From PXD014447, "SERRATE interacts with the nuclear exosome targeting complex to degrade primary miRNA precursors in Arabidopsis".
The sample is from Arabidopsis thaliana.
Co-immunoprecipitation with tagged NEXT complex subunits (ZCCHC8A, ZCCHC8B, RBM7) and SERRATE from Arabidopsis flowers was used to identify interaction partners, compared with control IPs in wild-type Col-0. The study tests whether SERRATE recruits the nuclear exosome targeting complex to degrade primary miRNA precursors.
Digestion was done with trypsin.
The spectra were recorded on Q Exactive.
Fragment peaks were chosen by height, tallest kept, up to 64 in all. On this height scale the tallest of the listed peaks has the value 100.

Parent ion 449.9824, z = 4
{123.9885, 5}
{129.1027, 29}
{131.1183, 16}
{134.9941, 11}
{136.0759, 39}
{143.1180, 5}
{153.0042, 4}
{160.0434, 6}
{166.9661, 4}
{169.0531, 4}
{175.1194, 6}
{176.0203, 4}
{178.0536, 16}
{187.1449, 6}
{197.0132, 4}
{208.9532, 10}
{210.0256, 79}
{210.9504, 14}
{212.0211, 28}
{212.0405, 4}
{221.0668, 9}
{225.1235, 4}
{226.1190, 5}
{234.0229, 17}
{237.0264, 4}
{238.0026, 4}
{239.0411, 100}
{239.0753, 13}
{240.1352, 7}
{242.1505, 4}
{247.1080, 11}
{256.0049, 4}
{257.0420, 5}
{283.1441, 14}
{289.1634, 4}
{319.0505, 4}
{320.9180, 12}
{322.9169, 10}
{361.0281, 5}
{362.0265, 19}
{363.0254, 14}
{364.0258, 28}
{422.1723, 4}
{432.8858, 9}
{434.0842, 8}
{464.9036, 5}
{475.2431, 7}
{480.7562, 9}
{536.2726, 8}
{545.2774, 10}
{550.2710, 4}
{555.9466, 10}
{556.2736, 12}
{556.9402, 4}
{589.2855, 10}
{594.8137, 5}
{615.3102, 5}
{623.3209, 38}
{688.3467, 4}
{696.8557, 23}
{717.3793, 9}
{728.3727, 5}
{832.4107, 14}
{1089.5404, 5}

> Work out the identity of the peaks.
175.1194 y1 +R; 289.1634 y2 +N; 475.2431 y3 +W; 589.2855 y4 +N; 717.3793 y5 +K; 832.4107 y6 +D; 480.7562 y7++ +K; 1089.5404 y8 +E; 545.2774 y8++; 594.8137 y9++ +V; 623.3209 y10++ +G; 696.8557 y11++ +F; 464.9036 y11+++; 242.1505 b2 +LQ; 536.2726 y8-H2O++; 688.3467 y11-NH3++; 225.1235 b2-NH3; 136.0759 immonium Y

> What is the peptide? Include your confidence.
LQYFGVEKDKNWNR
Match probability: 0.99

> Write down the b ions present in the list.
b2.

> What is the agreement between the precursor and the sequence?
With a calculated m/z of 449.9824, the error comes to 0.0 ppm.

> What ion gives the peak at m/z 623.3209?
Peak at m/z 623.3209, assigned y10++: the last 10 residues (GVEKDKNWNR), charge 2+.